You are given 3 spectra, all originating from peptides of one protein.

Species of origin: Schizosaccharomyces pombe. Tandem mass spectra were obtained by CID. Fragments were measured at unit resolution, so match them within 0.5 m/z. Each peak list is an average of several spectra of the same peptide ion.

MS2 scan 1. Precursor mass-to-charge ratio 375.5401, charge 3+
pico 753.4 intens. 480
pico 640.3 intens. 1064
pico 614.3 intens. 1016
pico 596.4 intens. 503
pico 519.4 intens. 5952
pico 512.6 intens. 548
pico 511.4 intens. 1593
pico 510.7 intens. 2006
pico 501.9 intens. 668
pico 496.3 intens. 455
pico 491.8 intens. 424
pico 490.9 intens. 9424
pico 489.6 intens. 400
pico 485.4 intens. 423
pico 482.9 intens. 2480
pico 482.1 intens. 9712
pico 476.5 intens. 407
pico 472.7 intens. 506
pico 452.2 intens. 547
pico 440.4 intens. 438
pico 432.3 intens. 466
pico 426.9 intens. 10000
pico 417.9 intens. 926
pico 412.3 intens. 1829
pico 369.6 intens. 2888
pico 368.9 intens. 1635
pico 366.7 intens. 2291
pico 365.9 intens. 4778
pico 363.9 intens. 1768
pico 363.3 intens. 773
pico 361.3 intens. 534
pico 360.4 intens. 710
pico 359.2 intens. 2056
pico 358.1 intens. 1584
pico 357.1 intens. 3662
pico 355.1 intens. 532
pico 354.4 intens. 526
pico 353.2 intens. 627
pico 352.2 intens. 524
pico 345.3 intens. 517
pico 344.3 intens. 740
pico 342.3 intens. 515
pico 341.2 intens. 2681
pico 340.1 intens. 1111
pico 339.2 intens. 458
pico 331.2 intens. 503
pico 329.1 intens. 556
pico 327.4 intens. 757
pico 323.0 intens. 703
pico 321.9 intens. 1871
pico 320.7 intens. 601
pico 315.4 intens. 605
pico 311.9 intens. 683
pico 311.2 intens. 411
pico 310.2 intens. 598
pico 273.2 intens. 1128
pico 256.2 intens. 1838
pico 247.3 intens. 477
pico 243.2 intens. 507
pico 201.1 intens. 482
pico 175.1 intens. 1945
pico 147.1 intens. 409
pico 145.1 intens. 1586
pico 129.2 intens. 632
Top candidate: SGQVLEVAGHK
How sure: very strong, 99%
Alternative assignments: none close
Identified fragments: 147.1 is y1, 341.2 is y3, 412.3 is y4, 511.4 is y5, 640.3 is y6, 320.7 is y6++, 753.4 is y7, 426.9 is y8++, 490.9 is y9++, 519.4 is y10++, 145.1 is b2, 273.2 is b3, 485.4 is b5, 243.2 is b5++, 614.3 is b6, 357.1 is b7++, 417.9 is y8-H2O++, 256.2 is y5++ or b3-NH3, 369.6 is precursor-H2O+++, 512.6 is y5 13C

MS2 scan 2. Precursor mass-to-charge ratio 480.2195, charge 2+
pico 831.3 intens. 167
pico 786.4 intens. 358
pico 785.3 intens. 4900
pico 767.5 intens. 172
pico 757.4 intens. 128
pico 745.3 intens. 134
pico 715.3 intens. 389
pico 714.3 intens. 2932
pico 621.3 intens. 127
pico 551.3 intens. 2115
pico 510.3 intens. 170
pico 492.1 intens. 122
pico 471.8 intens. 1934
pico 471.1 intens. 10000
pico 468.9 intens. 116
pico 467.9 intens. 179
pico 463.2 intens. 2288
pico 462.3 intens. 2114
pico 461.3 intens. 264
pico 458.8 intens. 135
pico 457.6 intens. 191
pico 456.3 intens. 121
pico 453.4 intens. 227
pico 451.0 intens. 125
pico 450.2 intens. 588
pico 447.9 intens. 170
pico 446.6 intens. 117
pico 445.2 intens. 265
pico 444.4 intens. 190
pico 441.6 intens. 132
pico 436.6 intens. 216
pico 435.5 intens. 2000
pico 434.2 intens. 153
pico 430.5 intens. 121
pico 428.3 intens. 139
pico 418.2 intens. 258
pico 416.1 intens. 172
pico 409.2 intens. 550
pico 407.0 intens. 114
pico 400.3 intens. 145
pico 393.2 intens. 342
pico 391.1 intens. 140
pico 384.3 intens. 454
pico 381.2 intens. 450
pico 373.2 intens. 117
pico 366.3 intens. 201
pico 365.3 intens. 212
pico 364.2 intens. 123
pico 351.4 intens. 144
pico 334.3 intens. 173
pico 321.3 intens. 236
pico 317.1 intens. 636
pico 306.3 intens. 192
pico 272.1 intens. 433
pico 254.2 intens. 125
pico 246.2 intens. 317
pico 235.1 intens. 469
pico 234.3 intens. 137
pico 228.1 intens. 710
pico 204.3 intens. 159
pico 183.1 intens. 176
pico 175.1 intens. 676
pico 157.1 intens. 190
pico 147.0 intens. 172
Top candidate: SSAYTESSK
How sure: very strong, 99%
Alternative assignments: none close
Identified fragments: 321.3 is y3, 450.2 is y4, 551.3 is y5, 714.3 is y6, 785.3 is y7, 393.2 is y7++, 175.1 is b2, 246.2 is b3, 409.2 is b4, 228.1 is b3-H2O, 381.2 is a4, 471.1 is precursor-H2O++, 715.3 is y6 13C, 786.4 is y7 13C

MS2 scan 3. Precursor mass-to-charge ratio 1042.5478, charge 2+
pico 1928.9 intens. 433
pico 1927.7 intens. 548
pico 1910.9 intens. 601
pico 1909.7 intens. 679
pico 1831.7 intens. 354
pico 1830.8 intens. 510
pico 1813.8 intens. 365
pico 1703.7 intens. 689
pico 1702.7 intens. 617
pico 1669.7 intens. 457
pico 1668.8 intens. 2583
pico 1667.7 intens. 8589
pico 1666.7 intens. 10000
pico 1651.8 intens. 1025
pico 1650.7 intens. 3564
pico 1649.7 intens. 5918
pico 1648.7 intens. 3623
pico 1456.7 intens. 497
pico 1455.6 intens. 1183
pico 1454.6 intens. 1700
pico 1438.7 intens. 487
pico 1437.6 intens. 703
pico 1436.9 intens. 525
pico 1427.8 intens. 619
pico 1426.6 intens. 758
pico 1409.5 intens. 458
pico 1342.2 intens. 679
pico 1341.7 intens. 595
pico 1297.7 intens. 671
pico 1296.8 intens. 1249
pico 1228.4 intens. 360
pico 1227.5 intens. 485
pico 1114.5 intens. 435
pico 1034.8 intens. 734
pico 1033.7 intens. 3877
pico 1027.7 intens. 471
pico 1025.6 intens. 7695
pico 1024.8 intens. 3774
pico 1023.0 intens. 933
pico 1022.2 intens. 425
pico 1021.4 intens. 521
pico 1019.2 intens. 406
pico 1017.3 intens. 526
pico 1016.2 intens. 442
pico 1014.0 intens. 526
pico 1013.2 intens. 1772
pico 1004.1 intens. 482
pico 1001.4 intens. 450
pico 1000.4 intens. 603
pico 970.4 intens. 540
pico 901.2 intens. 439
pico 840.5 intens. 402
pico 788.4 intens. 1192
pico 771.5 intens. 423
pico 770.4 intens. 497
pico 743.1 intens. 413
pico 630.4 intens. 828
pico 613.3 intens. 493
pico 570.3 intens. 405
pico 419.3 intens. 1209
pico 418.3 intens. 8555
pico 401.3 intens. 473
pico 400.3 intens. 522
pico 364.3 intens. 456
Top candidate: RPQYNEIVNLNLPDGSVR
How sure: very strong, 99%
Alternative assignments: none close
Identified fragments: 418.3 is y4, 630.4 is y6, 970.4 is y9, 1296.8 is y12, 1830.8 is y16, 788.4 is b6, 1000.4 is b8, 1114.5 is b9, 1227.5 is b10, 1341.7 is b11, 1454.6 is b12, 1666.7 is b14, 400.3 is y4-H2O, 613.3 is y6-NH3, 840.5 is y8-NH3, 1813.8 is y16-NH3, 364.3 is b3-H2O, 1436.9 is b12-H2O, 1033.7 is precursor-H2O++, 419.3 is y4 13C, 1001.4 is b8 13C, 1228.4 is b10 13C, 1297.7 is y12 13C, 1455.6 is b12 13C, 1667.7 is b14 13C, 1831.7 is y16 13C

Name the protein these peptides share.
V-type proton ATPase subunit B (vma2, P31411).

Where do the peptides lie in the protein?
RPQYNEIVNLNLPDGSVR (42-59), SGQVLEVAGHK (60-70), SSAYTESSK (485-493).

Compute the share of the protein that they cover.
38 of the 503 residues, or 8%.